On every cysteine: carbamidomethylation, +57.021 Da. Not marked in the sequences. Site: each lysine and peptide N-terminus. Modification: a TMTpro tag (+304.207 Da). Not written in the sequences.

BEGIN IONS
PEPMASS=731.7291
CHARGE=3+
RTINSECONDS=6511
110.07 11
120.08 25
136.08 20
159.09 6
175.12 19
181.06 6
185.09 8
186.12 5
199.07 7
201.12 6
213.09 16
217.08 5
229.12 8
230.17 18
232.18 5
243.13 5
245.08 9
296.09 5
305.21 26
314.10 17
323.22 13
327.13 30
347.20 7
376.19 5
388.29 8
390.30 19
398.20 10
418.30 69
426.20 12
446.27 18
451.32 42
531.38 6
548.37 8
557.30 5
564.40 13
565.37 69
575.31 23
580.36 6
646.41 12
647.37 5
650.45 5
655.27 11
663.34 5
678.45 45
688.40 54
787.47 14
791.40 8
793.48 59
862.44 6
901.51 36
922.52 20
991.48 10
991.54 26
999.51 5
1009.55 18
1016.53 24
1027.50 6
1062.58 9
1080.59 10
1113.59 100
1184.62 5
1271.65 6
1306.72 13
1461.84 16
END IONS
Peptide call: IFLDESAPDNVLEVTAR (almost certain)
Elemental formula: C91[13C]7H158N22[15N]2O32 | Calculated monoisotopic mass: 2192.1650 Da | Error: +0.2 ppm | Explained intensity: 74% | Cleavages seen: 15 of 16 | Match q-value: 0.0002 | Protein match: E3 ubiquitin-protein ligase HECTD1 (Hectd1, Q69ZR2) | Organism: Mus musculus | Residues whose order the peaks leave open: T15-A16
Peak labels:
y10: 1113.59
b2: 565.37
b1: 418.30
b4: 793.48
y6: 688.40
b3: 678.45
y8: 901.51
int. PDN: 327.13
b6-18: 991.54
whole tag: 305.21
F immonium: 120.08
y9: 1016.53
y5: 575.31
b5: 922.52
a1: 390.30
y1: 175.12
y4: 446.27
b6: 1009.55
int. PD: 213.09
y7: 787.47
int. PDNV: 426.20
b7: 1080.59
int. DE: 245.08
b7-18: 1062.58
int. LD: 229.12
int. PD-28: 185.09
y3: 347.20
int. ES-18: 199.07
int. VT: 201.12
y12: 1271.65
int. LE: 243.13
int. ES: 217.08
y10^2+: 557.30
y9-17: 999.51
y11: 1184.62
a3: 650.45
int. FLD: 376.19

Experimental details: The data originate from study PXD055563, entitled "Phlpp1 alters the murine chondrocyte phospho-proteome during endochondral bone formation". Origin (species): Mus musculus. The sample: material: chondrocytes; extract: total protein (unenriched); fraction: 01. Digestion enzyme: trypsin. Run on Orbitrap Fusion Lumos.